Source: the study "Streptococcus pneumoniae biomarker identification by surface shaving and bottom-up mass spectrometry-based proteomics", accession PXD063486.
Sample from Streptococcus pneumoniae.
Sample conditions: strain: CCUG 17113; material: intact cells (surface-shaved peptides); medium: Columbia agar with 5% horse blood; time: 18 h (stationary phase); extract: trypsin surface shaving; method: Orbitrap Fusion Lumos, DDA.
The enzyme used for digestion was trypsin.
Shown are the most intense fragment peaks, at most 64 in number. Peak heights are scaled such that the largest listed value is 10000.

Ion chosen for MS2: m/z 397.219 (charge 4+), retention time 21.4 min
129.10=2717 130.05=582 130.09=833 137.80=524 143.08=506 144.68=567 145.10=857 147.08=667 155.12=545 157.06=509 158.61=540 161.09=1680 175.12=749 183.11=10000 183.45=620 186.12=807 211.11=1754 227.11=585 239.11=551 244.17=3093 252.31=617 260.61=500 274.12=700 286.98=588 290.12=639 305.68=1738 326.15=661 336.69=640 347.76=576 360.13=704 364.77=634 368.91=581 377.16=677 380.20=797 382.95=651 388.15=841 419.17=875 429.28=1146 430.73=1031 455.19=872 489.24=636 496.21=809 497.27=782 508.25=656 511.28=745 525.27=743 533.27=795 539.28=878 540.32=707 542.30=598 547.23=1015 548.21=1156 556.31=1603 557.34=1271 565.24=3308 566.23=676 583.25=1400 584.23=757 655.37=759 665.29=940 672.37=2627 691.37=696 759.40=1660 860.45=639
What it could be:
1. LKEANVATSDQGKPK [99%]
Mods: none; Calculated monoisotopic mass: 1584.8471 Da; Intensity explained: 30%; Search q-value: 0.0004; Measured neutral mass: 1584.847 Da
Assigned peaks: 129.10 = y1-H2O, 130.09 = y1-NH3, 244.17 = y2, 336.69 = y6 2+, 380.20 = y7 2+, 388.15 = internal-SDQG, 429.28 = y4, 430.73 = y8 2+, 539.28 = b5-NH3, 540.32 = y5-NH3, 556.31 = b5, 557.34 = y5, 655.37 = b6, 672.37 = y6, 759.40 = y7, 860.45 = y8